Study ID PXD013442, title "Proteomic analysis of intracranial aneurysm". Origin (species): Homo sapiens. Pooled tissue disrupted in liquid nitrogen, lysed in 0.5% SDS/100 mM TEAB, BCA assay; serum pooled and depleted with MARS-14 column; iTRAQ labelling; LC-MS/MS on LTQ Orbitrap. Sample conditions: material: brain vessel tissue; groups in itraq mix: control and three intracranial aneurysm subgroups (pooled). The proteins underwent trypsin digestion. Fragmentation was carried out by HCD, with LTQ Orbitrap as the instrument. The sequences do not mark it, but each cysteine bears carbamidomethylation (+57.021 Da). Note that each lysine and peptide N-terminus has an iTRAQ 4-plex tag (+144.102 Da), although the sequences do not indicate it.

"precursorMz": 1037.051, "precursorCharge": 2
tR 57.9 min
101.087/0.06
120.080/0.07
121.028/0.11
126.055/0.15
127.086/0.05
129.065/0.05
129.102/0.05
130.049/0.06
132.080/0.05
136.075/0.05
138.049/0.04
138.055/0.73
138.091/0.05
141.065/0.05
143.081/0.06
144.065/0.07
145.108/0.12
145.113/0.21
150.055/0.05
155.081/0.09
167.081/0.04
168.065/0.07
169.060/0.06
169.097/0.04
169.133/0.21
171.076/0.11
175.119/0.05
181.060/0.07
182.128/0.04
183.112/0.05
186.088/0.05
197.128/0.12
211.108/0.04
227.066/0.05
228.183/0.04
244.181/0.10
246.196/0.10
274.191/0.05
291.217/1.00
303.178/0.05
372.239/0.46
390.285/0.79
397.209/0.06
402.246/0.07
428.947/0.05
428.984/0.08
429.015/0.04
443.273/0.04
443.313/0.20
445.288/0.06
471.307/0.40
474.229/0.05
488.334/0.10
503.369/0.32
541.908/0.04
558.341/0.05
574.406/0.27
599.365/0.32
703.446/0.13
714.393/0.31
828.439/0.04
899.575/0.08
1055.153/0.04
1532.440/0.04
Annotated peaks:
int PV-CO	169.133
int PV	197.128
b1	244.181
y1-NH3	274.191
y1	291.217
b2	372.239
y2	390.285
int PVEA	397.209
a3	443.313
b3	471.307
y3	503.369
y4	574.406
b4	599.365
y5	703.446
b5	714.393
b6	828.439
y7	899.575
Plausible peptides:
- VQVQDNEGCPVEALVK (99%)
Molecular formula: C83[13C]6H149N23[15N]2O29S
Share of listed intensity explained: 57%
Bonds covered: 12 of 15
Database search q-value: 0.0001
From protein: Filamin-A (FLNA, P21333)
Residues whose order the peaks leave open: E7-C9, P10-V11